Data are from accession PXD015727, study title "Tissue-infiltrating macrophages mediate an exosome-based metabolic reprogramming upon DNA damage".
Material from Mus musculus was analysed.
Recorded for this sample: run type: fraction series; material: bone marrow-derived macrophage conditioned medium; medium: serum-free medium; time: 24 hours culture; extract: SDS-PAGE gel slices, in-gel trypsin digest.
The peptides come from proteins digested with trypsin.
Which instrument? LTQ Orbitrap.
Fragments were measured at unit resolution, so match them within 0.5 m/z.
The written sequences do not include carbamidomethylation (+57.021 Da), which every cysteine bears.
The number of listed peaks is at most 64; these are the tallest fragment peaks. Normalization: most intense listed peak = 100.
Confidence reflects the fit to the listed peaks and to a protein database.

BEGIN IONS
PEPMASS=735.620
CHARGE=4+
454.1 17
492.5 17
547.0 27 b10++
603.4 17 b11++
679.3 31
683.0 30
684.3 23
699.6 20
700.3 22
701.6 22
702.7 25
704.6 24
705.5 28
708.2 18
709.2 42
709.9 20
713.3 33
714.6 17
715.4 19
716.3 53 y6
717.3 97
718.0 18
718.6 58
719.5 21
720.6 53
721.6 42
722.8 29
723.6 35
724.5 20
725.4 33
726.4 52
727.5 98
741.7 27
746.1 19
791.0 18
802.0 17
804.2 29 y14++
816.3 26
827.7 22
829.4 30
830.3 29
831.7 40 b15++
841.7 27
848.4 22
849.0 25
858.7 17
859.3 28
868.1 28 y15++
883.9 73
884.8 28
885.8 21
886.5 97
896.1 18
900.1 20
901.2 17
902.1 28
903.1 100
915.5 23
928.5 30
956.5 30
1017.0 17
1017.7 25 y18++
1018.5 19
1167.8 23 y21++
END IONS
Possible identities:
1. HFHALGGWGELQNTIKTFGESHPFTK 99%
PTMs: none; Formula: C136H195N37O37; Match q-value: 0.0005; Source protein: Leukotriene A-4 hydrolase (Lta4h, P24527); Residues the ladder does not order: H1-L5, G6-W8, G9-E10, N13-I15, K16-E20, S21-K26